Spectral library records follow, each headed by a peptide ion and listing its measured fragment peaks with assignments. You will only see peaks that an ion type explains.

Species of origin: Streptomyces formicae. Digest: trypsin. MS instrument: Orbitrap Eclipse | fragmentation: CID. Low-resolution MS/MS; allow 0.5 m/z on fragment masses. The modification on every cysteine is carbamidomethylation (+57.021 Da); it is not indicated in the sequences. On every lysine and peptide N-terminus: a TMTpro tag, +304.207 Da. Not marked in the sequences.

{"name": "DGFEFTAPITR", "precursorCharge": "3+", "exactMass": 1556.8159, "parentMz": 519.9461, "mz": [243.61, 279.10, 329.60, 389.24, 394.30, 403.21, 450.69, 467.72, 477.22, 486.30, 487.24, 492.24, 501.26, 514.01, 527.71, 536.75, 541.37, 557.33, 558.29, 624.26, 625.15, 658.39, 659.33, 753.38, 754.37, 787.48, 805.42, 1072.53], "i": [10, 4, 4, 4, 12, 20, 18, 6, 6, 100, 22, 66, 45, 42, 46, 17, 10, 26, 5, 12, 4, 18, 5, 38, 11, 4, 7, 4], "label": ["y4++", "y5++", "y6++", "y3", "y7-H2O++", "y7++", "b5++", "y8++", "b2", "y4", "y4 M+1", "b6-H2O++", "b6++", "p-H2O+++", "b7-H2O++", "b7++", "y9++", "y5", "y5 M+1", "b3", "b3 M+1", "y6", "y6 M+1", "b4", "b4 M+1", "y7-H2O", "y7", "b7"]}
Match confidence: firm, 99%